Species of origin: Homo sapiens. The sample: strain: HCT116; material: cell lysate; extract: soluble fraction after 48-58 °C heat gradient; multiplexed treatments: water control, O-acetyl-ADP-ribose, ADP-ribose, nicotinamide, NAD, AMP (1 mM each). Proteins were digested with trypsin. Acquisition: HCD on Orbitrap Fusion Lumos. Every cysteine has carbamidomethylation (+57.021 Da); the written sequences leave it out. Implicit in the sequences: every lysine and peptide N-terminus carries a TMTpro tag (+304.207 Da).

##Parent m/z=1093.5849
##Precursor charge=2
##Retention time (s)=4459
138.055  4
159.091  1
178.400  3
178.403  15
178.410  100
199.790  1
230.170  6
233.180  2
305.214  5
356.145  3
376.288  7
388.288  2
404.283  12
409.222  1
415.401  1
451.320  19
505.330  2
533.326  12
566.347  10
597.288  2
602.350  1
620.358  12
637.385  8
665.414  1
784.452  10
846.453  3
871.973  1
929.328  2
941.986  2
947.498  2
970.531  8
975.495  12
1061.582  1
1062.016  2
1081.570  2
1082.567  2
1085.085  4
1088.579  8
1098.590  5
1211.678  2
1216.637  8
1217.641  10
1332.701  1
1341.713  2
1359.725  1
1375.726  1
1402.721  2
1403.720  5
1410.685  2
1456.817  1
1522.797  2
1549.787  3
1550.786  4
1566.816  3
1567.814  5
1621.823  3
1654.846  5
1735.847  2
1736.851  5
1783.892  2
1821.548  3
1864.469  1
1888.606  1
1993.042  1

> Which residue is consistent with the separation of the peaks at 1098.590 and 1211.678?
Here the gap is 113.088, a match for leucine or isoleucine (L/I) with its residue mass of 113.084.

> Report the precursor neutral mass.
By the relation M = (m/z − 1.00728) × 2, M is 2185.155 Da.

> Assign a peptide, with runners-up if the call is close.
VESPEEIQWFADK - 99%

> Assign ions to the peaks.
y1 451.320 | y2 566.347 | y3 637.385 | y4 784.452 | y5 970.531 | y6 1098.590 | y7 1211.678 | y10 1566.816 | b1 404.283 | b2 533.326 | b3 620.358 | b5 846.453 | b6 975.495 | b7 1088.579 | b8 1216.637 | b9 1402.721 | b10 1549.787 | b12 1735.847 | y6-NH3 1081.570 | b3-H2O 602.350 | a1 376.288 | a2 505.330 | a6 947.498 | internal PEE 356.145 | internal PEEIQ 597.288 | imm. W 159.091 | whole tag 305.214 | y6-NH3 isotope 1082.567 | b8 isotope 1217.641 | b10 isotope 1550.786 | y10 isotope 1567.814

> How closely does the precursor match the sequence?
From the calculated m/z, 1093.5849, an error of 0.0 ppm follows.

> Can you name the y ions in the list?
y1, y2, y3, y4, y5, y6, y7 and y10.

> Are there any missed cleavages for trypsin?
Zero.

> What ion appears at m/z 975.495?
The annotation at m/z 975.495 is b6, which stands for the first 6 residues (VESPEE), charge 1+.